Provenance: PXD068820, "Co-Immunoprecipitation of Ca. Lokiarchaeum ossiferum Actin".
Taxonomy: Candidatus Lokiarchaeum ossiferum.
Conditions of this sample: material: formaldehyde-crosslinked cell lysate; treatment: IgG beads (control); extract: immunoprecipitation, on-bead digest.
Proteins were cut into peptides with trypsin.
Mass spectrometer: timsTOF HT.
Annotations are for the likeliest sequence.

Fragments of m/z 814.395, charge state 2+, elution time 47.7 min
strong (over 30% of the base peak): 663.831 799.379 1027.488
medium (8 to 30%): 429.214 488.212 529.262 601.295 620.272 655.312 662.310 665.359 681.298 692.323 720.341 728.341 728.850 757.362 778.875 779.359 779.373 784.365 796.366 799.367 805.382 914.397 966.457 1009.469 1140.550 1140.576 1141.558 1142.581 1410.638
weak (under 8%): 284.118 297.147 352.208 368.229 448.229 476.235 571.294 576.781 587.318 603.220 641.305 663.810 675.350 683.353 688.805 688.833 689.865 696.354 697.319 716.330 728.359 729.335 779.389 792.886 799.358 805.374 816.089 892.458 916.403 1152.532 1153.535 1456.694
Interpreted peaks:
ion	m/z
y(4)	476.24
y(5) +W	662.31
y(6) +H	799.38
y(7) +D	914.40
y(8) +L	1027.49
y(9) +I	1140.58
y(10)++ +W	663.83
y(11)++ +E	728.34
y(12)++ +T	778.88
b(4)	488.21
b(5) +I	601.30
b(8) +LDH	966.46
b(9) +W	1152.53
b(9)++	576.78
b(10)++ +E	641.31
b(11) +E	1410.64
y(8)-H2O	1009.47
y(10)-NH3++	655.31
precursor-H2O++	805.38
EWI internal	429.21
y(11)++ iso1	728.85
y(12)++ iso1	779.37
b(9) iso1	1153.54
Candidates: {"ATEWILDHWEEAK": "secure, 99%"}
Modifications: none
Molecular formula: C75H106N18O23
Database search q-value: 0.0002
From protein: ABC transporter substrate-binding protein (NEF87_003909, A0ABY6HYV7)
Residues: 252-264
Protein's organism: Candidatus Lokiarchaeum
Measured neutral mass: 1626.775 Da
Residues whose order the peaks leave open: A12-K13